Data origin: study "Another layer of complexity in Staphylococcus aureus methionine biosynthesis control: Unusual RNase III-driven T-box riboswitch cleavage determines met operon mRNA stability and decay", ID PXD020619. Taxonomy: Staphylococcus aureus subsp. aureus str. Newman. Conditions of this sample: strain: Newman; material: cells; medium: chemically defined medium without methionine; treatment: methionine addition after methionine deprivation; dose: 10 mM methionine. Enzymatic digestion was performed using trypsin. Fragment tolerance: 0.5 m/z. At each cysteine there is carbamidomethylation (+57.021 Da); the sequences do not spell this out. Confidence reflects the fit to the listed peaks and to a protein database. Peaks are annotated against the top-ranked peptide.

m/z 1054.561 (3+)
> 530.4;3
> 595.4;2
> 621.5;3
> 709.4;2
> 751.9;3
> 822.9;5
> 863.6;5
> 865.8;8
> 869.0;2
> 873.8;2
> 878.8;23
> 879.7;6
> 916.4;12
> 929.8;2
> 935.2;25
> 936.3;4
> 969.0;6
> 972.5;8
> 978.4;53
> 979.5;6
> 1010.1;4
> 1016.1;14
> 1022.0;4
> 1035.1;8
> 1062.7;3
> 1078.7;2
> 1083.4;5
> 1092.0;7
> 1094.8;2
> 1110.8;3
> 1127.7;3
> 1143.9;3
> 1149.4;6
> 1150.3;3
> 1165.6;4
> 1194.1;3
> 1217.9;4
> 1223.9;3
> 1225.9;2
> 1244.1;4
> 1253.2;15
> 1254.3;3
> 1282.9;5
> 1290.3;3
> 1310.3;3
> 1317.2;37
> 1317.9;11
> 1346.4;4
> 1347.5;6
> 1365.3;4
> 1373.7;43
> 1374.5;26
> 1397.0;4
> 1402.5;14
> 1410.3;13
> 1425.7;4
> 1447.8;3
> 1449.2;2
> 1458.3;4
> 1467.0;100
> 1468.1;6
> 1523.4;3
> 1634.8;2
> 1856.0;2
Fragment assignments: 935.2: b16^2 or b25^3, 878.8: b15^2, 1035.1: b18^2, 530.4: y5
ID: LSLGVENYEDIER(+10.01)DIIQALDK(+8.01)AQIGEIV (55%); else anything else (45%)
Observed mass: 3160.661 Da